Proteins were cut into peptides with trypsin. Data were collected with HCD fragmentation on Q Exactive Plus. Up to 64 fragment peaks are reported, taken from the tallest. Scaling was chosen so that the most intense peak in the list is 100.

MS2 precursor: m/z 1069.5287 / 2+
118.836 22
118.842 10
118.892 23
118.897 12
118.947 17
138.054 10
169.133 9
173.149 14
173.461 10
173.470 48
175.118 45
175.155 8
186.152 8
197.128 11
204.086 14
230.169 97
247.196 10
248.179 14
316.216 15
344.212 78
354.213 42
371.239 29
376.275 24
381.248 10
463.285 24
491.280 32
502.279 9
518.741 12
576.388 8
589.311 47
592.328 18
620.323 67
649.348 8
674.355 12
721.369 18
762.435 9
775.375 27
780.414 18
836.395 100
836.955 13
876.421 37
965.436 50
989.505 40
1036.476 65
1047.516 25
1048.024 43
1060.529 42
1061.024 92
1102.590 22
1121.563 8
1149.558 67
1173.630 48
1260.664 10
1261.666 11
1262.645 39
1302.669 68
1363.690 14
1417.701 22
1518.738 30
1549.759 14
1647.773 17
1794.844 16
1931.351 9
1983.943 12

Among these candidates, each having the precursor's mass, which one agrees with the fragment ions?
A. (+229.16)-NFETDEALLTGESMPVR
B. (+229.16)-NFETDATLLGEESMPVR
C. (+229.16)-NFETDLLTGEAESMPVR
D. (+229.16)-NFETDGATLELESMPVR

A
b and y ion matches: 25 for A, 16 for B, 15 for C and 15 for D.

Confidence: high, 99%
Peak annotations:
169.133	internal PV-28
175.118	y1
197.128	internal PV
230.169	intact tag
316.216	a1
344.212	b1
354.213	y3-17
371.239	y3
463.285	a2
491.280	b2
502.279	y4
589.311	y5
592.328	a3
620.323	b3
721.369	b4
775.375	y7
836.395	b5
876.421	y8
965.436	b6
989.505	y9
1036.476	b7
1060.529	precursor-18^2
1061.024	precursor-17^2
1102.590	y10
1121.563	a8
1149.558	b8
1173.630	y11
1262.645	b9
1302.669	y12
1363.690	b10
1417.701	y13
1518.738	y14
1549.759	b12
1647.773	y15
1794.844	y16